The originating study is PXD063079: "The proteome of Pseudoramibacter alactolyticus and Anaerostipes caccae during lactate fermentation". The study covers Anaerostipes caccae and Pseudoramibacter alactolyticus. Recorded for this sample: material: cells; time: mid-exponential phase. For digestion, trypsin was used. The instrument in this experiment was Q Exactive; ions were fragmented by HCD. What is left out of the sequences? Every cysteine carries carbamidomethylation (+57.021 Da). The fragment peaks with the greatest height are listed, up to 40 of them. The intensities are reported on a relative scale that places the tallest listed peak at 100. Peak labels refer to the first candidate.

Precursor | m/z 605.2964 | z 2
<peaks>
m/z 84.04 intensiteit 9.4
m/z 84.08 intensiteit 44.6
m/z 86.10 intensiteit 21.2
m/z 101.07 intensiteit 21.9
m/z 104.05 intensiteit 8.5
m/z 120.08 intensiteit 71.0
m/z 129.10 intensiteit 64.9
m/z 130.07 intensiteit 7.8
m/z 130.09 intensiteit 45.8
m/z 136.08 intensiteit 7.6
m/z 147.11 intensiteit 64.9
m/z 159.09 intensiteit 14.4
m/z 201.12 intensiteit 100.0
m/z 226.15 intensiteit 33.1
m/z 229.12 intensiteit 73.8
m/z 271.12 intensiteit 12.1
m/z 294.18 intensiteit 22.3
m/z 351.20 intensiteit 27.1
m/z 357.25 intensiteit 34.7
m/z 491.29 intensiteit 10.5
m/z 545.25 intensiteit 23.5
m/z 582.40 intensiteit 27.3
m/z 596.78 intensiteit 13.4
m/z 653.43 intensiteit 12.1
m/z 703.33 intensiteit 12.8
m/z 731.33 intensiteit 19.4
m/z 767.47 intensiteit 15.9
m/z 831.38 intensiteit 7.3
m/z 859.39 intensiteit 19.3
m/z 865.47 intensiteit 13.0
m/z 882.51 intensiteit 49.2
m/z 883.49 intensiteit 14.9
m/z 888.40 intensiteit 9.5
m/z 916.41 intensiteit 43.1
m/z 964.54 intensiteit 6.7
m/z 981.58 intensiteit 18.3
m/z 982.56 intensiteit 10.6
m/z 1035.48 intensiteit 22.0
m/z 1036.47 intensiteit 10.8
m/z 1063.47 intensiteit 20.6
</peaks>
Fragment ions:
147.11,y1
294.18,y2
351.20,y3
545.25,b4
731.33,b5
859.39,b6
916.41,b7
1063.47,b8
129.10,y1-H2O
130.09,y1-NH3
271.12,b2-NH3
703.33,a5
1035.48,a8
596.78,parent-NH3++
84.04,E-H2O immonium
84.08,K-NH3 immonium
101.07,Q immonium
104.05,M immonium
120.08,F immonium
159.09,W immonium
Possible identities:
* MREQWQGFK (confidence 99%)
Modifications: none
Monoisotopic mass: 1208.5761 Da
Mass error: +1.8 ppm
Protein: Formate acetyltransferase (pflB, E6MHQ6)
Location: 1-9
Precursor neutral mass: 1208.578 Da
Order taken from the database: M1-Q4